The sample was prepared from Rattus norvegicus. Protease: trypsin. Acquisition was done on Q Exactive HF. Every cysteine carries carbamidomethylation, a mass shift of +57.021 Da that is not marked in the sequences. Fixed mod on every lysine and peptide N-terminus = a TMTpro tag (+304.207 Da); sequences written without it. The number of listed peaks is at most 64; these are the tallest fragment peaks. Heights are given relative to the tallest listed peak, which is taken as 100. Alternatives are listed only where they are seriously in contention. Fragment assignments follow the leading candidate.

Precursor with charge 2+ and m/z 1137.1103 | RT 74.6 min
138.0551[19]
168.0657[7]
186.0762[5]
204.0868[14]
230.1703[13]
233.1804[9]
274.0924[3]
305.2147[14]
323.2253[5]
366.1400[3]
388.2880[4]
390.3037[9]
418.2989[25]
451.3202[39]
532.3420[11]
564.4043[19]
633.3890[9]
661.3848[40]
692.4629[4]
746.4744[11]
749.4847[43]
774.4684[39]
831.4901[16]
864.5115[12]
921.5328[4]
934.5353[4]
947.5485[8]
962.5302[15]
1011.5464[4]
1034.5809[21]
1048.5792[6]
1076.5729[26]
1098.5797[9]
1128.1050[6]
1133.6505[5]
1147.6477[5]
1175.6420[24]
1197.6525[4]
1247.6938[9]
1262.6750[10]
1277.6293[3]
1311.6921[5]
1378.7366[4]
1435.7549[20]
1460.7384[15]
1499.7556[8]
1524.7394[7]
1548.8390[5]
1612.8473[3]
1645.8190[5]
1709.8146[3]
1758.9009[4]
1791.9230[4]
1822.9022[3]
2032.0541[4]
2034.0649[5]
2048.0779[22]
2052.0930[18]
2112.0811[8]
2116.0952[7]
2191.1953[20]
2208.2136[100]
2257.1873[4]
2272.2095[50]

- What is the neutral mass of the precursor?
  2272.206 Da, from (m/z − 1.00728) × 2.

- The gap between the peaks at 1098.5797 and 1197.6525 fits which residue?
  Here the gap is 99.0728, a match for valine (V) with its residue mass of 99.0684.

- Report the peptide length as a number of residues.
  Residues: 15.

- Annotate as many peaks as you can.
  y1 +K	451.3202
y2 +L	564.4043
y3 +Q	692.4629
y4 +G	749.4847
y5 +D	864.5115
y6 +M[Oxidation]	1011.5464
y7 +S	1098.5797
y8 +V	1197.6525
y9 +N	1311.6921
y11 +GM	1499.7556
y12 +I	1612.8473
b1 +L	418.2989
b2 +N	532.3420
b3 +E	661.3848
b4 +I	774.4684
b5 +G	831.4901
b6 +M	962.5302
b7 +N	1076.5729
b8 +V	1175.6420
b9 +S	1262.6750
b11 +M[Oxidation]D	1524.7394
b13 +GQ	1709.8146
b14 +L	1822.9022
y6-CH4SO	947.5485
y7-CH4SO	1034.5809
y8-CH4SO	1133.6505
y9-CH4SO	1247.6938
y10-CH4SO	1378.7366
y11-CH4SO	1435.7549
y12-CH4SO	1548.8390
y14-CH4SO	1791.9230
b11-CH4SO	1460.7384
b13-CH4SO	1645.8190
b14-CH4SO	1758.9009
a1	390.3037
a3	633.3890
a4	746.4744
a6	934.5353
a7	1048.5792
a8	1147.6477
precursor-H2O++	1128.1050
cleaved tag	305.2147

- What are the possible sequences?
  LNEIGMNVSM[Oxidation]DGQLK (confident, 99%)